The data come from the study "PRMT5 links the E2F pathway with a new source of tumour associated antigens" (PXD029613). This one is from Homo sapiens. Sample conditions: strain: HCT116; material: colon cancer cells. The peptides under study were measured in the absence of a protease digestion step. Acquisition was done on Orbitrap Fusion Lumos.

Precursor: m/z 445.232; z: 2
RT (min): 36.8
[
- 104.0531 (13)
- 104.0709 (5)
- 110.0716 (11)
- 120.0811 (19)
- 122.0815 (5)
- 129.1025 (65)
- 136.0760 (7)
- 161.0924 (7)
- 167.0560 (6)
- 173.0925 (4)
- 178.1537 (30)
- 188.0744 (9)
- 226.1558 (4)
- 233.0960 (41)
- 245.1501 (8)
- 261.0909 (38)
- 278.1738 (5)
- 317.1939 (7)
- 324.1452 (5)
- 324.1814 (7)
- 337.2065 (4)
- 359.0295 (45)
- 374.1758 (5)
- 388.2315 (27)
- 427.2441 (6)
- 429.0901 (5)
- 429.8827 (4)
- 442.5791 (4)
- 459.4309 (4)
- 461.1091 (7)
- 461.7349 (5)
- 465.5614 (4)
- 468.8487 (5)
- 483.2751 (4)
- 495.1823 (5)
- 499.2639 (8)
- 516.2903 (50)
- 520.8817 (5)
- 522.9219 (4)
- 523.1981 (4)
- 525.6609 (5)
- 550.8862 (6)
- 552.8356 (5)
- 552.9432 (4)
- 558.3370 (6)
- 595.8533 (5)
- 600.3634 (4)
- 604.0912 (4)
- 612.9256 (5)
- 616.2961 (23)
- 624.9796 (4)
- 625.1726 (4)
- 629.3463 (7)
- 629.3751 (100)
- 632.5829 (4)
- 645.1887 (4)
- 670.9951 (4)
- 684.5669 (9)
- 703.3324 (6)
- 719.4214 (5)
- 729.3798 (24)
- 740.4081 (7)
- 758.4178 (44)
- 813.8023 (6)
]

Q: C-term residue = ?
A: Residue: alanine (A).

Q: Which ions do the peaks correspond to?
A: 317.1939 y3; 388.2315 y4; 516.2903 y5; 629.3751 y6; 758.4178 y7; 261.0909 b2; 374.1758 b3; 499.2639 y5-17; 740.4081 y7-18; 233.0960 a2; 427.2441 int QAAR; 104.0531 imm(M)

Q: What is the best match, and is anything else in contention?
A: MELQAARA
Est. probability: 99%
Other possibilities: nothing close

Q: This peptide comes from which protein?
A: Ephrin type-A receptor 2 (EPHA2, P29317), residues 1 to 8.

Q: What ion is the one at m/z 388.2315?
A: At m/z 388.2315 the ion is y4, which denotes the last 4 residues (AARA), charge 1+.

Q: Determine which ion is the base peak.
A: The peak at m/z 629.3751 belongs to y6, i.e. the last 6 residues (LQAARA), charge 1+.